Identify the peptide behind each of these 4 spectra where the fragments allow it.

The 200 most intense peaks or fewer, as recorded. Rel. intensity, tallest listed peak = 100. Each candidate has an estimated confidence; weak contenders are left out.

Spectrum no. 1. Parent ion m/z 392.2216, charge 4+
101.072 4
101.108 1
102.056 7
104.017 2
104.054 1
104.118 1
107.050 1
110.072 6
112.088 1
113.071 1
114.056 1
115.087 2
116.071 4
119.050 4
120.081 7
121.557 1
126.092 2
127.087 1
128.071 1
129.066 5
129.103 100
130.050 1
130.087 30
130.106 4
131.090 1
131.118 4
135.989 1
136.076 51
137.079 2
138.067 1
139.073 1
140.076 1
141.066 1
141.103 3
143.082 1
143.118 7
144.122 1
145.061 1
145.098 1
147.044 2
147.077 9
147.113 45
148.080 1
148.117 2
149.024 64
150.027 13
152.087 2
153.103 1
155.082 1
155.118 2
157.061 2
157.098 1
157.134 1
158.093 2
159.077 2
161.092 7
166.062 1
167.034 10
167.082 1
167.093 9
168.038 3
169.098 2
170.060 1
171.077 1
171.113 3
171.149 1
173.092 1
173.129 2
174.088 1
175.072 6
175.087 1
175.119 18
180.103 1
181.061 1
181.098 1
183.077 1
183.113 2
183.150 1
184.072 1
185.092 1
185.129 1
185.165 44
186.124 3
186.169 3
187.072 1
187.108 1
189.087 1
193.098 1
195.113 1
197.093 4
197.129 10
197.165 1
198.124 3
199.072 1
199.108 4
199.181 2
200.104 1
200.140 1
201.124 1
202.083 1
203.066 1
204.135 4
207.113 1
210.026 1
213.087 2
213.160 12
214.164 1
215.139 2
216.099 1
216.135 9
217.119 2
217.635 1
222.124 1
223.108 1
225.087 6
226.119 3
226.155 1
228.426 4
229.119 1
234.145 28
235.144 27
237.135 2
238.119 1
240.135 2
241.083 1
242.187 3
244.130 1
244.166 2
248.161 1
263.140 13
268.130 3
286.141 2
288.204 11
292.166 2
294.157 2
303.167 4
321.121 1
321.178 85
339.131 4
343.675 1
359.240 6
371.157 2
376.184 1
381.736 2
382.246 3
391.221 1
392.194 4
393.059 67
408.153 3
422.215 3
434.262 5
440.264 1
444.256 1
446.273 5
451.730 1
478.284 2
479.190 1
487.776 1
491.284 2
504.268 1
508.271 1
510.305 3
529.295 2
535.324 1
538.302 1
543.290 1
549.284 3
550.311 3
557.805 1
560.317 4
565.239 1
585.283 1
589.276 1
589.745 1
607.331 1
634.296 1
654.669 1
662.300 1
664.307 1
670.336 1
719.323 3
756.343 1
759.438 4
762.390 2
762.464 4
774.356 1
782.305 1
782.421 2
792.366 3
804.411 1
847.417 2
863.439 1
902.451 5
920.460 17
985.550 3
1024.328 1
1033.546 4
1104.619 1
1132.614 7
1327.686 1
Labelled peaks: [(147.113, "y1"), (234.145, "y2"), (321.178, "y3"), (161.092, "y3 2+"), (434.262, "y4"), (217.635, "y4 2+"), (491.284, "y5"), (804.411, "y8"), (549.284, "y10 2+"), (213.160, "b2"), (762.464, "b6"), (381.736, "b6 2+"), (487.776, "b8 2+"), (538.302, "b9 2+"), (1132.614, "b10"), (129.103, "y1-H2O"), (130.087, "y1-NH3"), (216.135, "y2-H2O"), (217.119, "y2-NH3"), (303.167, "y3-H2O"), (152.087, "y3-H2O 2+"), (226.155, "b4-H2O 2+"), (529.295, "b9-H2O 2+"), (557.805, "b10-H2O 2+"), (185.165, "a2"), (1104.619, "a10"), (371.157, "internal PDTG"), (422.215, "internal QVH(cam)"), (550.311, "internal KQVH(cam)"), (101.072, "Q immonium"), (101.108, "K immonium"), (110.072, "H immonium"), (130.106, "y1-H2O isotope"), (131.090, "y1-NH3 isotope"), (148.117, "y1 isotope"), (186.169, "a2 isotope"), (214.164, "b2 isotope")]
Putative peptide: VLKQVH(cam)PDTGISSK
Reliability: 0.60
Lower-ranked matches: VLK(cam)QVHPDTGISSK [0.10]
Same sequence; the site is what is uncertain.

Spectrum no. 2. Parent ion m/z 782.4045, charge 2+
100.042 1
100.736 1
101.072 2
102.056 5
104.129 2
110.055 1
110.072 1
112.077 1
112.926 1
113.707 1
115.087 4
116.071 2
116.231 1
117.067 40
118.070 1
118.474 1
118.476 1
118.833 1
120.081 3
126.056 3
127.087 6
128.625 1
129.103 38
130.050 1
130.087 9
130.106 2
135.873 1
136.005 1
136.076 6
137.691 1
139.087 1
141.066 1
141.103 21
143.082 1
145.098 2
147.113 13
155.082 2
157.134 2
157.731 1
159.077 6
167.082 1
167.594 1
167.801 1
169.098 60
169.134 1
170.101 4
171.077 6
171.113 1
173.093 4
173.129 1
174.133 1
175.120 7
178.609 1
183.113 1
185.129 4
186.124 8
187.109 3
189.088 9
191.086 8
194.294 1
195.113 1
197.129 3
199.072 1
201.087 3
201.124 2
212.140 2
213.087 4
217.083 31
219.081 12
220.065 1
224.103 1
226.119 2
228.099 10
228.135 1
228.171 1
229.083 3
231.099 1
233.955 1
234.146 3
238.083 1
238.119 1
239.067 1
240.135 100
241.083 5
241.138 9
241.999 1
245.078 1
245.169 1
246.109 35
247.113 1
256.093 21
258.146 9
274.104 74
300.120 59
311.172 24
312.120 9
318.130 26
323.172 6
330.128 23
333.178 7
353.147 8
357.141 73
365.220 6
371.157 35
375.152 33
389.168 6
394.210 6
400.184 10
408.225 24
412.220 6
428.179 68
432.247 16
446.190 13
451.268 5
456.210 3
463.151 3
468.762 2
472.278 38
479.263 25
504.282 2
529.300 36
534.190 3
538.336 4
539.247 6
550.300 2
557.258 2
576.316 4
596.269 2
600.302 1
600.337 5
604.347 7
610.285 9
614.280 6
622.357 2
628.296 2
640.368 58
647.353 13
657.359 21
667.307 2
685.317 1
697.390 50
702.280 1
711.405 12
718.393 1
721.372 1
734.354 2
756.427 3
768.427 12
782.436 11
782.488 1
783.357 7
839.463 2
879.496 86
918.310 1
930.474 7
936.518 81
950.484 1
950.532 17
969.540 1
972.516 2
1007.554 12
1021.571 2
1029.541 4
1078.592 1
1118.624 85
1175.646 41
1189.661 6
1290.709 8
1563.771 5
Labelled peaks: [(147.113, "y1"), (472.278, "y4"), (640.368, "y6"), (711.405, "y7"), (879.496, "y9"), (950.532, "y10"), (1021.571, "y11"), (1118.624, "y12"), (1189.661, "y13"), (1290.709, "y14"), (274.104, "b2"), (375.152, "b3"), (446.190, "b4"), (614.280, "b6"), (685.317, "b7"), (129.103, "y1-H2O"), (130.087, "y1-NH3"), (258.146, "y2-H2O"), (622.357, "y6-H2O"), (256.093, "b2-H2O"), (357.141, "b3-H2O"), (428.179, "b4-H2O"), (596.269, "b6-H2O"), (667.307, "b7-H2O"), (117.067, "a1"), (246.109, "a2"), (115.087, "internal AA-CO"), (141.103, "internal AP-CO"), (143.082, "internal AA"), (145.098, "internal TA-CO"), (155.082, "internal TA-H2O"), (169.098, "internal AP"), (169.134, "internal PV-CO"), (173.093, "internal TA"), (197.129, "internal PV"), (213.087, "internal ET-H2O"), (231.099, "internal ET"), (240.135, "internal APA"), (311.172, "internal APAA"), (365.220, "internal PAPV"), (408.225, "internal PAAPA"), (479.263, "internal PAAPAA"), (102.056, "E immonium"), (118.070, "a1 isotope"), (130.106, "y1-H2O isotope"), (170.101, "internal AP isotope"), (241.138, "internal APA isotope"), (247.113, "a2 isotope")]
Putative peptide: (cam)-SETAPAAPAAPAPVEK
Reliability: 0.50
Lower-ranked matches: SE(cam)TAPAAPAAPAPVEK [0.35]
Same sequence; the site is what is uncertain.

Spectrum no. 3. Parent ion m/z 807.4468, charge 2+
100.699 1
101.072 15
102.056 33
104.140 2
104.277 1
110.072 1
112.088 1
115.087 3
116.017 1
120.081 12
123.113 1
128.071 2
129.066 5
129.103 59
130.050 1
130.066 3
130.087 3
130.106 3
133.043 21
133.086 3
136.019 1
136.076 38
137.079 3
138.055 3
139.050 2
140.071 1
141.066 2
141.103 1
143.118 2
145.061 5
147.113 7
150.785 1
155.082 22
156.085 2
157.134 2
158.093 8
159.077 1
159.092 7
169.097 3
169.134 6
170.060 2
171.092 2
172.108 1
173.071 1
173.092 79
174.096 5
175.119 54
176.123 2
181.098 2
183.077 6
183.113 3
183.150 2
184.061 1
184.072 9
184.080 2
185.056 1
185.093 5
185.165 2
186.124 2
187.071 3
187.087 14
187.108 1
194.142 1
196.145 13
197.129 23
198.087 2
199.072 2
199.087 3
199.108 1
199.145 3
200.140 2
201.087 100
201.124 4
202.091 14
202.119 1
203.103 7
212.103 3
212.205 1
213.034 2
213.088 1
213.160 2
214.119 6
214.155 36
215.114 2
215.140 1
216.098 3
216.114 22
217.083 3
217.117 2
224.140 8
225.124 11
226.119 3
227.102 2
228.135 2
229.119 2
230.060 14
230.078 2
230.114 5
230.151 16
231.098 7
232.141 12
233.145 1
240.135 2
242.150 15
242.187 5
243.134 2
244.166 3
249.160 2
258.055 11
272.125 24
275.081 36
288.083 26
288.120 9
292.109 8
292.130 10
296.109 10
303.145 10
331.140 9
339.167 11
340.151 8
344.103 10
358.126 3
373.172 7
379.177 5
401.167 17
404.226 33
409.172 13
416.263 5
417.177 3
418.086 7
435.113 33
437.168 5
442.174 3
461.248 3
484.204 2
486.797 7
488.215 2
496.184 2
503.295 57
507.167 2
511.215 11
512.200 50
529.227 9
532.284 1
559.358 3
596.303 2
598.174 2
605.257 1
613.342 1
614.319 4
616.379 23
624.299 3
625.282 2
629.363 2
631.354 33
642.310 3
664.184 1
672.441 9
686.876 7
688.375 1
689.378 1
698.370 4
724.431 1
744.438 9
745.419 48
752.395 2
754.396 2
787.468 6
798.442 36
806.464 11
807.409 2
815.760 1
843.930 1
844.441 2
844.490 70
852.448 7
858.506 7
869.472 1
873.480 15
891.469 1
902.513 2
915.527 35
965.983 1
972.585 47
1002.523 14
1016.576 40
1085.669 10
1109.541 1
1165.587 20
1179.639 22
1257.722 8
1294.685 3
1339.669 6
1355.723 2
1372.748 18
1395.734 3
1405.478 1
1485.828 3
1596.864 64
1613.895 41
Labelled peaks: [(175.119, "y1"), (416.263, "y3"), (503.295, "y4"), (616.379, "y5"), (745.419, "y6"), (844.490, "y7"), (972.585, "y8"), (486.797, "y8 2+"), (1085.669, "y9"), (1257.722, "y10"), (629.363, "y10 2+"), (1372.748, "y11"), (686.876, "y11 2+"), (1485.828, "y12"), (242.150, "b2"), (529.227, "b4"), (642.310, "b5"), (869.472, "b7"), (158.093, "y1-NH3"), (1355.723, "y11-NH3"), (224.140, "b2-H2O"), (225.124, "b2-NH3"), (339.167, "b3-H2O"), (340.151, "b3-NH3"), (511.215, "b4-H2O"), (512.200, "b4-NH3"), (624.299, "b5-H2O"), (625.282, "b5-NH3"), (752.395, "b6-H2O"), (852.448, "b7-NH3"), (101.072, "a1"), (214.155, "a2"), (614.319, "a5"), (798.442, "prec-H2O 2+"), (1613.895, "prec"), (401.167, "internal LDD(cam)"), (102.056, "E immonium"), (112.088, "R-NH3 immonium"), (176.123, "y1 isotope")]
Putative peptide: QLDD(cam)LKVELSQLR
Reliability: 0.75
Lower-ranked matches: -

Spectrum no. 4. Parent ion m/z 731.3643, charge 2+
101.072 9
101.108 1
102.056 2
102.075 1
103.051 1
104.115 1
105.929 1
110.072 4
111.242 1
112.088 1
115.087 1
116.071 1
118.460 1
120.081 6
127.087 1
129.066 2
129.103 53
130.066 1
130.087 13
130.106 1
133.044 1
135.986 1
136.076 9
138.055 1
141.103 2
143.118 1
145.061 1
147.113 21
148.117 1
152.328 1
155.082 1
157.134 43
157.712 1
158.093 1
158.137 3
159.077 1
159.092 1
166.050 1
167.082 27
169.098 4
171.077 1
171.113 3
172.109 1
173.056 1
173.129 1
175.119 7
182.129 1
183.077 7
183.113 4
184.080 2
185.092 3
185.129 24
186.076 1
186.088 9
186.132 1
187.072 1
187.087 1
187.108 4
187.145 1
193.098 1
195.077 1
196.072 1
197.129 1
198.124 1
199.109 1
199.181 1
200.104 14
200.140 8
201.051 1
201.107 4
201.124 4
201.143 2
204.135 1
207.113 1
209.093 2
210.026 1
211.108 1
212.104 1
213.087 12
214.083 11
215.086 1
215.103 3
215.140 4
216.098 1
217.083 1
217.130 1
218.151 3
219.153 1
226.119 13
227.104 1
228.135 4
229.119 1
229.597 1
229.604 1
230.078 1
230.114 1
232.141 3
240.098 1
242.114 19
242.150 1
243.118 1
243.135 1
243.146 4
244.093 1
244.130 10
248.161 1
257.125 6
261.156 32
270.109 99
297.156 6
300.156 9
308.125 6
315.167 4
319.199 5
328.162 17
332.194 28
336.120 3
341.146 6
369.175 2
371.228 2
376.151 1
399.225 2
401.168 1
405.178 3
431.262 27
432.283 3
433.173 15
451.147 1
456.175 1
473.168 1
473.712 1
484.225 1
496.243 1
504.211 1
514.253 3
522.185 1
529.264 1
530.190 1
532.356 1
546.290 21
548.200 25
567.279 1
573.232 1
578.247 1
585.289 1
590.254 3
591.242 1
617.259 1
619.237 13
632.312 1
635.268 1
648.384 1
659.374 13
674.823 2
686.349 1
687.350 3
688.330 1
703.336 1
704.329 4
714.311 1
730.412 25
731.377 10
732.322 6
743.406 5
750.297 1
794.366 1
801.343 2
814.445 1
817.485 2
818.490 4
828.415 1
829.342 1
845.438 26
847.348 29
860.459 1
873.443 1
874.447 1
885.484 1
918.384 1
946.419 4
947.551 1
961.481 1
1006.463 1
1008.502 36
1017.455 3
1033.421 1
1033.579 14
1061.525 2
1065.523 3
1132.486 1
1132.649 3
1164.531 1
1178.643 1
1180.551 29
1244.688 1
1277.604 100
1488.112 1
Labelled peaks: [(147.113, "y1"), (261.156, "y2"), (332.194, "y3"), (431.262, "y4"), (546.290, "y5"), (659.374, "y6"), (845.438, "y8"), (1008.502, "y9"), (1180.551, "y10"), (1277.604, "y11"), (674.823, "y12 2+"), (185.129, "b2"), (129.103, "y1-H2O"), (130.087, "y1-NH3"), (243.146, "y2-H2O"), (244.130, "y2-NH3"), (315.167, "y3-NH3"), (529.264, "y5-NH3"), (828.415, "y8-NH3"), (496.243, "y9-NH3 2+"), (714.311, "b6-H2O"), (157.134, "a2"), (141.103, "internal AP-CO"), (143.118, "internal VA-CO"), (158.093, "internal AN-CO"), (159.077, "internal DA-CO"), (169.098, "internal AP"), (171.113, "internal VA"), (186.088, "internal AN"), (187.072, "internal DA"), (187.108, "internal DV-CO"), (201.124, "internal LD-CO"), (215.103, "internal DV"), (229.119, "internal LD"), (242.114, "internal PD(cam)-CO"), (270.109, "internal PD(cam)"), (300.156, "internal DAL"), (308.125, "internal D(cam)Y-CO"), (336.120, "internal D(cam)Y"), (341.146, "internal APD(cam)"), (399.225, "internal ALDV"), (433.173, "internal PD(cam)Y"), (451.147, "internal D(cam)YD"), (504.211, "internal APD(cam)Y"), (522.185, "internal D(cam)YDA"), (548.200, "internal PD(cam)YD"), (619.237, "internal PD(cam)YDA"), (732.322, "internal PD(cam)YDAL"), (101.108, "K immonium"), (136.076, "Y immonium"), (130.106, "y1-H2O isotope"), (148.117, "y1 isotope"), (158.137, "a2 isotope"), (186.132, "b2 isotope"), (243.118, "internal PD(cam)-CO isotope")]
Putative peptide: LAPD(cam)YDALDVANK
Reliability: 0.75
Lower-ranked matches: -

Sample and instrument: Species: Mus musculus. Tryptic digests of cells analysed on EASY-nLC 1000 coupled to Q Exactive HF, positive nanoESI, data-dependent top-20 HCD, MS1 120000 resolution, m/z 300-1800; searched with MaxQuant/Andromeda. Protease: trypsin. Spectrometer: Q Exactive HF. The peak lists were processed by MaxQuant, which moves fragments of known charge to their 1+ m/z.